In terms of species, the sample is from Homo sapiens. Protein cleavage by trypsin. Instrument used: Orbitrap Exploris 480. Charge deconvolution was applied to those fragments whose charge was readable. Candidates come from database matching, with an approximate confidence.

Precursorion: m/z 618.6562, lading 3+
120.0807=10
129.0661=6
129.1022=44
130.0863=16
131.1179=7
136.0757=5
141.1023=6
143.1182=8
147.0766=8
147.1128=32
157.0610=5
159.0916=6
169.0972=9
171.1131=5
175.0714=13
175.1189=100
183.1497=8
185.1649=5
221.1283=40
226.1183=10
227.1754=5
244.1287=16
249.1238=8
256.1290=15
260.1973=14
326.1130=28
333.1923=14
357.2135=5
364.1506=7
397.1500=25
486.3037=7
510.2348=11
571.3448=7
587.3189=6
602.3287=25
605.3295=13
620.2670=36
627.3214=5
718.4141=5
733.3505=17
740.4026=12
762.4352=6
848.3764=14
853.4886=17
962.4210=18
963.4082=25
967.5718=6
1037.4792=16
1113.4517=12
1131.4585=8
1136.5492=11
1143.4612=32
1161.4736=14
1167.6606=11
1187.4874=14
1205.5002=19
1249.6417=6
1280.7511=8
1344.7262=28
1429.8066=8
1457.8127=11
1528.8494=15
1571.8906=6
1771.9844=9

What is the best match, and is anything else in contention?
TFDKILVANRGEIAC[Trioxidation]R, highly likely

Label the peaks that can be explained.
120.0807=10 immonium F
129.0661=6 unassigned
129.1022=44 unassigned
130.0863=16 unassigned
131.1179=7 unassigned
136.0757=5 unassigned
141.1023=6 unassigned
143.1182=8 unassigned
147.0766=8 unassigned
147.1128=32 unassigned
157.0610=5 unassigned
159.0916=6 unassigned
169.0972=9 unassigned
171.1131=5 unassigned
175.0714=13 unassigned
175.1189=100 y1
183.1497=8 unassigned
185.1649=5 unassigned
221.1283=40 a2
226.1183=10 unassigned
227.1754=5 unassigned
244.1287=16 unassigned
249.1238=8 b2
256.1290=15 unassigned
260.1973=14 unassigned
326.1130=28 y2
333.1923=14 unassigned
357.2135=5 internal DKI
364.1506=7 b3
397.1500=25 y3
486.3037=7 unassigned
510.2348=11 y4
571.3448=7 unassigned
587.3189=6 b5-H2O
602.3287=25 unassigned
605.3295=13 b5
620.2670=36 unassigned
627.3214=5 unassigned
718.4141=5 b6
733.3505=17 unassigned
740.4026=12 unassigned
762.4352=6 unassigned
848.3764=14 unassigned
853.4886=17 unassigned
962.4210=18 unassigned
963.4082=25 unassigned
967.5718=6 unassigned
1037.4792=16 y9
1113.4517=12 unassigned
1131.4585=8 unassigned
1136.5492=11 y10
1143.4612=32 unassigned
1161.4736=14 unassigned
1167.6606=11 unassigned
1187.4874=14 unassigned
1205.5002=19 unassigned
1249.6417=6 y11
1280.7511=8 unassigned
1344.7262=28 b12
1429.8066=8 unassigned
1457.8127=11 b13
1528.8494=15 b14
1571.8906=6 unassigned
1771.9844=9 unassigned

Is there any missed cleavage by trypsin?
The chain stayed uncut after K4 and R10, which makes 2.

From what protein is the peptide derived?
Propionyl-CoA carboxylase alpha chain, mitochondrial (PCCA, P05165), residues 62 to 77.

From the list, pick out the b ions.
b2, b3, b5, b6, b12, b13 and b14.